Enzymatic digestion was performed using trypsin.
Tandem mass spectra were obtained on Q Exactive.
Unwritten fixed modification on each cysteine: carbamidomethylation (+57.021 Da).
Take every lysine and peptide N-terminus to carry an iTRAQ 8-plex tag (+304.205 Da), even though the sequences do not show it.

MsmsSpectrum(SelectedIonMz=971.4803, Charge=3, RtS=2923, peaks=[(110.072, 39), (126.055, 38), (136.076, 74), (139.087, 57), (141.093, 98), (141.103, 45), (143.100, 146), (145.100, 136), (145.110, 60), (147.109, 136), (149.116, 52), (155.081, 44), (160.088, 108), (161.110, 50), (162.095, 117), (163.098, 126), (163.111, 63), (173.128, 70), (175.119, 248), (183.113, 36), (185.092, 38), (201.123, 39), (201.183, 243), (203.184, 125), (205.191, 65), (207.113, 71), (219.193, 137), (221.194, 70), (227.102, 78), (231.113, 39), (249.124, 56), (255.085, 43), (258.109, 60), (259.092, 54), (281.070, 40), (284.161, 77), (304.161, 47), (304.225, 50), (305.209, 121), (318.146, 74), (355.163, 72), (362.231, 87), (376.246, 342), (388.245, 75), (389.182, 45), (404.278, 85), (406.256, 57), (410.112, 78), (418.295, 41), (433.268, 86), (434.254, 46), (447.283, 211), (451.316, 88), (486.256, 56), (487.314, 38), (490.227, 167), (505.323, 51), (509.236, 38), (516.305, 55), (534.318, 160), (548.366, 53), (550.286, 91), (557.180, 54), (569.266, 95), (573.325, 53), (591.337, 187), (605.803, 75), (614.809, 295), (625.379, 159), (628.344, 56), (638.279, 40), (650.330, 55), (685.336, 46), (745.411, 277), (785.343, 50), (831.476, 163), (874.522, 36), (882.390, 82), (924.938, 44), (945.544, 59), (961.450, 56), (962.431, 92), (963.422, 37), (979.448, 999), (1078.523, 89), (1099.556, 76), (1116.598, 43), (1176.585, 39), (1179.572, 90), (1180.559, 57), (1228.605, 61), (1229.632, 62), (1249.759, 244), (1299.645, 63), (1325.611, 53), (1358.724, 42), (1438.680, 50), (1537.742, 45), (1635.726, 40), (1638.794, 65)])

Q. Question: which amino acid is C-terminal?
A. Arginine, written R.

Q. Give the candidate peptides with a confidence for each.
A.
- AASGPGPEQEASFTVTVPPSEGSSYR (confidence 99%)

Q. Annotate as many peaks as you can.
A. 175.119 (y1), 569.266 (y5), 785.343 (y7), 882.390 (y8), 979.448 (y9), 490.227 (y9(2+)), 1078.523 (y10), 1179.572 (y11), 376.246 (b1), 447.283 (b2), 534.318 (b3), 591.337 (b4), 745.411 (b6), 1099.556 (b9), 1228.605 (b10), 1299.645 (b11), 961.450 (y9-H2O), 962.431 (y9-NH3), 516.305 (b3-H2O), 573.325 (b4-H2O), 355.163 (internal PEQ), 509.236 (internal PGPEQ), 638.279 (internal PGPEQE), 136.076 (immonium Y), 305.209 (cleaved tag)

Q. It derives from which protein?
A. Basement membrane-specific heparan sulfate proteoglycan core protein (HSPG2, P98160), residues 2993 to 3018.

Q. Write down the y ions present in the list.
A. y1, y5, y7, y8, y9, y10 and y11.